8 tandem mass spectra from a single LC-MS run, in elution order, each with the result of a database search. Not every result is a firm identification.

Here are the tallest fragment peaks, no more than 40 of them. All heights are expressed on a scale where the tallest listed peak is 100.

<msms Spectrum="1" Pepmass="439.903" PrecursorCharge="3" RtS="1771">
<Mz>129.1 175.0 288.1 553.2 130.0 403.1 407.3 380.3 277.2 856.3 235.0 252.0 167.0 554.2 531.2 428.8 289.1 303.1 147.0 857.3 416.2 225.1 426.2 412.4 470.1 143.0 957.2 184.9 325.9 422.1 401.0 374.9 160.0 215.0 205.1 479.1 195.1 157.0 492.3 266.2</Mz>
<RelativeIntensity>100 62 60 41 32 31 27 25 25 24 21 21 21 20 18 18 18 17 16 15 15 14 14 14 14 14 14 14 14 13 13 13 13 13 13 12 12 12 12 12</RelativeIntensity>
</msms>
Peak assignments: {"y1 +R": 175.0, "y2 +K": 303.1, "y3 +L": 416.2, "y4 +H": 553.2, "y4++": 277.2, "y7 +STD": 856.3, "y7++": 428.8, "y8++ +T": 479.1, "y1-H2O": 157.0, "y8-H2O++": 470.1, "b5-H2O": 531.2, "b5-H2O++": 266.2, "y4 iso1": 554.2, "y7 iso1": 857.3}
Assignment: KMTTSTDHLKR
Probability: 99%

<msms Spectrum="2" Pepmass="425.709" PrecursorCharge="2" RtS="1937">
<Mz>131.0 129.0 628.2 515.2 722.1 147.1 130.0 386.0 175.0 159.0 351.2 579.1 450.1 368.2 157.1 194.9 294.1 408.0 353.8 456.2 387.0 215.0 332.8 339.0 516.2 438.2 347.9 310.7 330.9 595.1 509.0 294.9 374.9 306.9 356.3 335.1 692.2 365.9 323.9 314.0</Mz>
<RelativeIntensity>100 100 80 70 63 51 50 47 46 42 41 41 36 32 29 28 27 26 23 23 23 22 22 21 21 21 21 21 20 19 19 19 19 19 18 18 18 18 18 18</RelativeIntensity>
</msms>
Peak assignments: {"y1 +K": 147.1, "y2 +M(ox)": 294.1, "y3 +G": 351.2, "y4 +S": 438.2, "y5 +A": 509.0, "y8 +GGV": 722.1, "y1-H2O": 129.0, "a3": 215.0}
Assignment: QGGVASGM(ox)K
Probability: 99%

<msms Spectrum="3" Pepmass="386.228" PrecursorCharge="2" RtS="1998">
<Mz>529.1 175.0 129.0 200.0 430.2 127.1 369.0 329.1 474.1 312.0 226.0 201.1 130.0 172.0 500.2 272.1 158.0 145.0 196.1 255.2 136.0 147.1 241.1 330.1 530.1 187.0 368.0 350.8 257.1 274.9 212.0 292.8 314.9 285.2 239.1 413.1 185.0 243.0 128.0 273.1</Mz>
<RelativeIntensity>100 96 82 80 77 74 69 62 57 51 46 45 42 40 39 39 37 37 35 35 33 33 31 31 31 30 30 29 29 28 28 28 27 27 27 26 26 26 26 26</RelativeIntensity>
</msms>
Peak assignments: {"y1 +R": 175.0, "y2 +P": 272.1, "y3 +G": 329.1, "b2 +EG": 187.0, "b3 +K": 314.9, "b5 +KG": 500.2}
Assignment: EGKKGPR
Probability: 45%
Competing matches: anything else (55%)

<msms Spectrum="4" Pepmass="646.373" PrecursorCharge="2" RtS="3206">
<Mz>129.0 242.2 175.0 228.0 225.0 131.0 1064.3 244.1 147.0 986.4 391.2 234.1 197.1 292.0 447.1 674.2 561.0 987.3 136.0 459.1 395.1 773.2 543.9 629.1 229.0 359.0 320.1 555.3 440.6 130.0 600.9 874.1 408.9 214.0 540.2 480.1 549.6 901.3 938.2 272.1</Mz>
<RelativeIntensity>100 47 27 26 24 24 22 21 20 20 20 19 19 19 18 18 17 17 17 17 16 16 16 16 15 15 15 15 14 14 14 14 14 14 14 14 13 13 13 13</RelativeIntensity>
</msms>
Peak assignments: {"y1 +K": 147.0, "y2 +S": 234.1, "y4 +NV": 447.1, "y5 +N": 561.0, "y6 +I": 674.2, "y7 +V": 773.2, "y8 +Q": 901.3, "y9 +Y": 1064.3, "b2 +VK": 228.0, "b3 +Y": 391.2, "y1-H2O": 129.0, "imm Y": 136.0}
Assignment: VKYQVINNVSK
Probability: 99%

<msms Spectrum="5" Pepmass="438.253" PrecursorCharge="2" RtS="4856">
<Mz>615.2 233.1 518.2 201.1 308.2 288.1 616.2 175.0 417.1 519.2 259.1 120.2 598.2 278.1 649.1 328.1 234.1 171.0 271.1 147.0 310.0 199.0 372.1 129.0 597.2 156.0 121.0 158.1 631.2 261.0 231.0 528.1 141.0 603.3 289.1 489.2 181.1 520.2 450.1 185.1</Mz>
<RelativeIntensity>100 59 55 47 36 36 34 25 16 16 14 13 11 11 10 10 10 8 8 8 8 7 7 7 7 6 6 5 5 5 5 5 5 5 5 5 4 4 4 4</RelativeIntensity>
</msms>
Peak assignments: {"y1 +R": 175.0, "y2 +L": 288.1, "y3 +E": 417.1, "y4 +T": 518.2, "y5 +P": 615.2, "y5++": 308.2, "b2 +FL": 261.0, "y1-NH3": 158.1, "y2-NH3": 271.1, "y5-H2O": 597.2, "y5-NH3": 598.2, "a2": 233.1, "y4 iso1": 519.2, "y5 iso1": 616.2}
Assignment: FLPTELR
Probability: 95%

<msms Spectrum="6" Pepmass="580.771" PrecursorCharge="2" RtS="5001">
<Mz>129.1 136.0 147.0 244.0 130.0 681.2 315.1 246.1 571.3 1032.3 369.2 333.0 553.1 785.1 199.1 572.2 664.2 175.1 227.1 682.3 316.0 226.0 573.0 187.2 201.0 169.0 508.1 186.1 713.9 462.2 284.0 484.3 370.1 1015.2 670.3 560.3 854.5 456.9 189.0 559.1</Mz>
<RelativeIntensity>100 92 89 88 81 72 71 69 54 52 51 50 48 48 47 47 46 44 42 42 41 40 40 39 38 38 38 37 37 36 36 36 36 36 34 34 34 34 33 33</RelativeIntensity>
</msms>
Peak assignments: none made
Assignment: no confident match

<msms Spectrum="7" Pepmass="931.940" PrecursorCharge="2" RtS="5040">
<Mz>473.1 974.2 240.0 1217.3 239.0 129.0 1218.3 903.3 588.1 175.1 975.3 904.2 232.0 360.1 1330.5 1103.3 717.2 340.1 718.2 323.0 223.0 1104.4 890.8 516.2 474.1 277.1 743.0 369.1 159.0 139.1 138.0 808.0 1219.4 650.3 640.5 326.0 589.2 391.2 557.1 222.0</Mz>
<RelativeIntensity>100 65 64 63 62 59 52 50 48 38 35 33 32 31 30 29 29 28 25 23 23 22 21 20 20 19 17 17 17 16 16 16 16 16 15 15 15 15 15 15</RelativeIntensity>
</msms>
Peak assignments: {"y1 +R": 175.1, "y2 +G": 232.0, "y3 +Q": 360.1, "y4 +L": 473.1, "y5 +D": 588.1, "y6 +E": 717.2, "y7 +W": 903.3, "y8 +A": 974.2, "y9 +E": 1103.3, "y10 +N": 1217.3, "y11 +L": 1330.5, "b2-H2O": 239.0, "b2-NH3": 240.0, "b4-NH3": 516.2, "imm W": 159.0, "y4 iso1": 474.1, "y5 iso1": 589.2, "y7 iso1": 904.2, "y8 iso1": 975.3, "y9 iso1": 1104.4, "y10 iso1": 1218.3}
Assignment: QKM(ox)ELNEAWEDLQGR
Probability: 99%

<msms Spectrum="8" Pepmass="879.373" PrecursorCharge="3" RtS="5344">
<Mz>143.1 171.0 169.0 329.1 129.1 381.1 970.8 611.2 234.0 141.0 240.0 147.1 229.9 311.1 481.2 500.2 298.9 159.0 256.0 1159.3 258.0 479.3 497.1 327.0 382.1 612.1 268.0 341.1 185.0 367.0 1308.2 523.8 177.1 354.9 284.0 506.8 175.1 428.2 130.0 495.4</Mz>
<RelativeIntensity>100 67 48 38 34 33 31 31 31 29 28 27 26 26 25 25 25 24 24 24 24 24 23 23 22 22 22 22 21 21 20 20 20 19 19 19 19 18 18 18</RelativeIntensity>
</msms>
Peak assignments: none made
Assignment: not identified

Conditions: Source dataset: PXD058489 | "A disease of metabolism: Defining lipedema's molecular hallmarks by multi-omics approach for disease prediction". Sample: Homo sapiens. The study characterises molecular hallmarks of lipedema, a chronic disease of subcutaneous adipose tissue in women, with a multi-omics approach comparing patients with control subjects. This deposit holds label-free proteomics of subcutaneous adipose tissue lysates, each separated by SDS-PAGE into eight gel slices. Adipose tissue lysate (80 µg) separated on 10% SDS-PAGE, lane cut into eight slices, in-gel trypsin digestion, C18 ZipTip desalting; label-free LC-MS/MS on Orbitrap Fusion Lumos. Conditions of this sample: run type: fraction series; material: subcutaneous adipose tissue; fraction: gel slice 1. The peptides come from proteins digested with trypsin. Mass spectrometer used: Orbitrap Fusion Lumos. Fragment masses are of low resolution, good to about 0.5 m/z.